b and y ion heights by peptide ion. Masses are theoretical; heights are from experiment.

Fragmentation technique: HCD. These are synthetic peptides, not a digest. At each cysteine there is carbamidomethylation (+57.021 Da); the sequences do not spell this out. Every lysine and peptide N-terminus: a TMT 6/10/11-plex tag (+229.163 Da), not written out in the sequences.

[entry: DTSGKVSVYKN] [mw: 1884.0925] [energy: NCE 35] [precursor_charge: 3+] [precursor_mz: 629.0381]
mass | rel_int | label
133.061 | 15 | y1
345.197 | 100 | b1
446.245 | 22 | b2
474.282 | 70 | b5 2+
490.319 | 35 | y2
523.816 | 62 | b6 2+
533.277 | 12 | b3
567.332 | 75 | b7 2+
590.298 | 10 | b4
616.866 | 65 | b8 2+
648.408 | 5 | y7 2+
653.382 | 60 | y3
676.919 | 15 | y8 2+
698.398 | 43 | b9 2+
720.435 | 20 | y9 2+
752.450 | 20 | y4
770.959 | 52 | y10 2+
839.482 | 45 | y5
938.551 | 15 | y6
1046.625 | 5 | b6
END

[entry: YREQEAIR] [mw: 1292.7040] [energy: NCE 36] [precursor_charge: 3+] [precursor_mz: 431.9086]
mass | rel_int | label
175.119 | 87 | y1
275.171 | 13 | b2 2+
288.203 | 13 | y2
339.692 | 10 | b3 2+
359.240 | 40 | y3
403.722 | 21 | b4 2+
468.243 | 100 | b5 2+
488.283 | 25 | y4
503.761 | 73 | b6 2+
560.303 | 25 | b7 2+
616.341 | 23 | y5
745.384 | 24 | y6
935.478 | 3 | b5
END

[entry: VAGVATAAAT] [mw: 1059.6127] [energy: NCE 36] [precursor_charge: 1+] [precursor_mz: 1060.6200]
mass | rel_int | label
191.103 | 1 | y2
329.239 | 62 | b1
400.276 | 45 | b2
457.297 | 100 | b3
556.366 | 88 | b4
627.403 | 69 | b5
728.450 | 51 | b6
799.488 | 35 | b7
870.525 | 28 | b8
941.562 | 8 | b9
END

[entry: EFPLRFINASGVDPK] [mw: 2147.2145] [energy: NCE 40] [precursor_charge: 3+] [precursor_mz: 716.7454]
mass | rel_int | label
237.168 | 2 | y2 2+
359.213 | 16 | b1
376.276 | 16 | y1
436.763 | 5 | b5 2+
473.328 | 100 | y2
506.281 | 18 | b2
510.297 | 2 | b6 2+
588.355 | 4 | y3
603.334 | 2 | b3
623.861 | 4 | b8 2+
659.379 | 1 | b9 2+
702.896 | 3 | b10 2+
716.418 | 6 | b4
731.406 | 5 | b11 2+
744.445 | 1 | y5
780.940 | 2 | b12 2+
831.477 | 2 | y6
838.454 | 14 | b13 2+
895.512 | 1 | y14 2+
END

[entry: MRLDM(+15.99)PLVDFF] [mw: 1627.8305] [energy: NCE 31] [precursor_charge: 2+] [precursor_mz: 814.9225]
mass | rel_int | label
166.086 | 7 | y1
313.155 | 21 | y2
361.211 | 2 | b1
446.733 | 9 | b5 2+
495.259 | 5 | b6 2+
517.312 | 2 | b2
551.801 | 32 | b7 2+
601.335 | 25 | b8 2+
658.849 | 100 | b9 2+
732.383 | 14 | b10 2+
737.387 | 5 | y6
745.423 | 34 | b4
892.458 | 5 | b5
1102.595 | 4 | b7
1201.663 | 5 | b8
1316.690 | 4 | b9
END

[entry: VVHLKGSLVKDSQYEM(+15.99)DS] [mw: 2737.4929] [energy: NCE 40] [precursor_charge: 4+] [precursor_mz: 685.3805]
mass | rel_int | label
106.050 | 18 | y1
221.077 | 29 | y2
283.187 | 13 | b3 2+
329.239 | 47 | b1
339.729 | 3 | b4 2+
345.908 | 7 | b5 3+
364.915 | 7 | b6 3+
368.112 | 20 | y3
393.925 | 15 | b7 3+
428.307 | 43 | b2
431.620 | 7 | b8 3+
464.643 | 4 | b9 3+
518.358 | 17 | b5 2+
546.868 | 8 | b6 2+
565.366 | 32 | b3
583.729 | 21 | b10 3+
590.384 | 16 | b7 2+
622.071 | 95 | b11 3+
646.926 | 16 | b8 2+
651.082 | 39 | b12 3+
678.450 | 16 | b4
693.768 | 100 | b13 3+
696.461 | 13 | b9 2+
748.122 | 33 | b14 3+
791.137 | 26 | b15 3+
END

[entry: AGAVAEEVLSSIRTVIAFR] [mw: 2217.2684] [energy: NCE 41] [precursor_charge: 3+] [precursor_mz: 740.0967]
mass | rel_int | label
120.081 | 22 | imm. F
175.119 | 87 | y1
301.207 | 26 | b1
322.187 | 12 | y2
358.229 | 14 | b2
393.224 | 11 | y3
429.266 | 50 | b3
488.309 | 5 | y8 2+
506.309 | 10 | y4
528.334 | 60 | b4
531.825 | 4 | y9 2+
575.341 | 4 | y10 2+
599.371 | 66 | b5
605.377 | 10 | y5
631.883 | 5 | y11 2+
681.417 | 21 | y12 2+
706.425 | 30 | y6
728.414 | 60 | b6
745.938 | 15 | y13 2+
756.933 | 4 | b13 2+
807.457 | 5 | b14 2+
810.459 | 4 | y14 2+
845.978 | 12 | y15 2+
856.991 | 17 | b15 2+
857.457 | 100 | b7
895.512 | 5 | y16 2+
913.533 | 16 | b16 2+
931.031 | 4 | y17 2+
949.051 | 13 | b17 2+
956.525 | 22 | b8
1022.586 | 11 | b18 2+
1069.609 | 5 | b9
END

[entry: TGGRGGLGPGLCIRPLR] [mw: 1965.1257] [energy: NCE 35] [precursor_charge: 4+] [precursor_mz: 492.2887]
mass | rel_int | label
175.119 | 12 | y1
301.185 | 4 | b4 2+
327.724 | 2 | y5 2+
331.218 | 1 | b1
361.215 | 2 | y9 3+
385.256 | 8 | y3
388.239 | 1 | b2
443.259 | 10 | b8 2+
445.261 | 2 | b3
464.281 | 1 | y7 2+
492.792 | 100 | y8 2+
520.296 | 25 | b10 2+
527.966 | 4 | b14 3+
541.319 | 9 | y9 2+
545.979 | 2 | y16 3+
560.317 | 2 | b15 3+
569.829 | 16 | y10 2+
576.838 | 11 | b11 2+
598.012 | 6 | b16 3+
626.371 | 2 | y11 2+
654.882 | 2 | y12 2+
656.853 | 6 | b12 2+
658.383 | 1 | b5
683.393 | 7 | y13 2+
713.395 | 1 | b13 2+
END

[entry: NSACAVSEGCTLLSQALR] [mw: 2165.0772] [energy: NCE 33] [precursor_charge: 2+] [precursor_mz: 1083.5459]
mass | rel_int | label
175.119 | 43 | y1
288.203 | 8 | y2
344.213 | 52 | b1
359.240 | 13 | y3
431.245 | 49 | b2
487.299 | 7 | y4
502.282 | 49 | b3
574.331 | 21 | y5
662.313 | 58 | b4
687.415 | 19 | y6
733.350 | 69 | b5
800.499 | 11 | y7
832.418 | 100 | b6
901.547 | 9 | y8
919.451 | 23 | b7
1048.493 | 32 | b8
1105.515 | 11 | b9
1118.599 | 64 | y10
1247.641 | 18 | y11
1265.545 | 15 | b10
1334.673 | 88 | y12
1366.593 | 11 | b11
1433.742 | 29 | y13
1504.779 | 23 | y14
1592.761 | 8 | b13
1664.809 | 16 | y15
1735.847 | 10 | y16
1822.879 | 8 | y17
END

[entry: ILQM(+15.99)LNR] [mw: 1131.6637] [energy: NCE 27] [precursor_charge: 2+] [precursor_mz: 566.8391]
mass | rel_int | label
175.119 | 98 | y1
289.162 | 6 | y2
343.254 | 100 | b1
402.246 | 8 | y3
456.338 | 38 | b2
584.397 | 53 | b3
677.340 | 12 | y5
731.432 | 28 | b4
790.424 | 46 | y6
844.516 | 24 | b5
958.559 | 26 | b6
END